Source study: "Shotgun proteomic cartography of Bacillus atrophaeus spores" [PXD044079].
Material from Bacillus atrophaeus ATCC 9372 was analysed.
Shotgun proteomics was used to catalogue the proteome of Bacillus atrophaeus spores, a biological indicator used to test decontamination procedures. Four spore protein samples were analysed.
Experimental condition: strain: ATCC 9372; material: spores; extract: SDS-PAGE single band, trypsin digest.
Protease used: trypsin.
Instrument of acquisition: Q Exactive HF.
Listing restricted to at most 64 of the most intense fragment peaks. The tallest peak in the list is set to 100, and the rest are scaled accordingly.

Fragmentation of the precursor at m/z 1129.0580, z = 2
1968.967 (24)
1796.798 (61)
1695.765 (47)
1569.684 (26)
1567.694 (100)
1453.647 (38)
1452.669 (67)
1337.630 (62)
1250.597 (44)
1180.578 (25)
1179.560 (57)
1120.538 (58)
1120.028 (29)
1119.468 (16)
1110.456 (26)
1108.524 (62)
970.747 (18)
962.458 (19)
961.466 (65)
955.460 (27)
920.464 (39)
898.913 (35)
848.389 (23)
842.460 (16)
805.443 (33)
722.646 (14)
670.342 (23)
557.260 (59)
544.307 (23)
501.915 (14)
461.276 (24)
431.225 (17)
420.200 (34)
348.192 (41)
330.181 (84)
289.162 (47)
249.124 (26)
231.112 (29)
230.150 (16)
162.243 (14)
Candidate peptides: {"FTVLTKDDSAAFGAYLHMGGR": "near certain"}
Calculated monoisotopic mass: 2256.0997 Da
Explained intensity: 78%
From protein: Elongation factor Ts (tsf, A0ABM5LWE4)
Organism: Bacillus atrophaeus
Order not shown by the fragments: F1-T2, G13-Y15, G19-R21
Marked peaks:
int(TK)	230.15
b2-H2O	231.11
b2	249.12
y3	289.16
b3-H2O	330.18
b3	348.19
y4	420.20
b4	461.28
b5-H2O	544.31
y5	557.26
y6	670.34
b7	805.44
y16²⁺	848.39
y17²⁺	898.91
b8	920.46
y18²⁺	955.46
y9	961.47
y10	1108.52
p-NH3²⁺	1120.54
y11	1179.56
y12	1250.60
y13	1337.63
y14	1452.67
y15	1567.69
y16	1695.77
b18	1968.97